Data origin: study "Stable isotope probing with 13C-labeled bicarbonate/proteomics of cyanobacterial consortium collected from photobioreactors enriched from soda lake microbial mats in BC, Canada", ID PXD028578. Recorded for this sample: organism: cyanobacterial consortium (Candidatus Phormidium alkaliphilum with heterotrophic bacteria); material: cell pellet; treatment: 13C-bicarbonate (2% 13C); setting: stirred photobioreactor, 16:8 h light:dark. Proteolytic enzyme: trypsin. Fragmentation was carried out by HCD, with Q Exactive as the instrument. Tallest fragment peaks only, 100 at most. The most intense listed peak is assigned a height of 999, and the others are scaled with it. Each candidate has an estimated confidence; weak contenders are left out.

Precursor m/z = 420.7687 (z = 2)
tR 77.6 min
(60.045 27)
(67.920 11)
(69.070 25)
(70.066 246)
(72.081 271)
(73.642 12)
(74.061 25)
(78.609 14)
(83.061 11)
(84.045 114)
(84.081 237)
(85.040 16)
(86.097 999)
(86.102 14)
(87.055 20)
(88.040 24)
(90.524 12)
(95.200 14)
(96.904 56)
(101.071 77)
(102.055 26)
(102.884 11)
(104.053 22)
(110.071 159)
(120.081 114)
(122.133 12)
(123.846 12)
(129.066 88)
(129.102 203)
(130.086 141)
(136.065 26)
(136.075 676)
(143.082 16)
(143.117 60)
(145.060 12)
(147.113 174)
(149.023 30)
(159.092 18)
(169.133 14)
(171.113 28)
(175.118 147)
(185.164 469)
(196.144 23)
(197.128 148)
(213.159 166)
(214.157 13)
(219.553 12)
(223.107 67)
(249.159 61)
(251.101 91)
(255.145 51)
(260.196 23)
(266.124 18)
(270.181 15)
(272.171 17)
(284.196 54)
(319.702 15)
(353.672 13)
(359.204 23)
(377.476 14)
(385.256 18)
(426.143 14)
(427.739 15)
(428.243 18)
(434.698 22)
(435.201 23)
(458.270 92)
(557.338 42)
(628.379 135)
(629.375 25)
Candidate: IVAVVSPR
Match probability: 99%
Molecular formula: C38H69N11O10
Share of listed intensity explained: 48%
Measured neutral mass: 839.523 Da
Order not fixed by the main ion series: I1-V2
Fragment matches: 175.118 y(1) | 272.171 y(2) | 359.204 y(3) | 458.270 y(4) | 557.338 y(5) | 628.379 y(6) | 213.159 b(2) | 284.196 b(3) | 255.145 y(2)-NH3 | 185.164 a(2) | 143.117 int. VA-CO | 171.113 int. VA | 270.181 int. VAV | 60.045 Imm-S | 70.066 Imm-P | 72.081 Imm-V | 86.097 Imm-L/I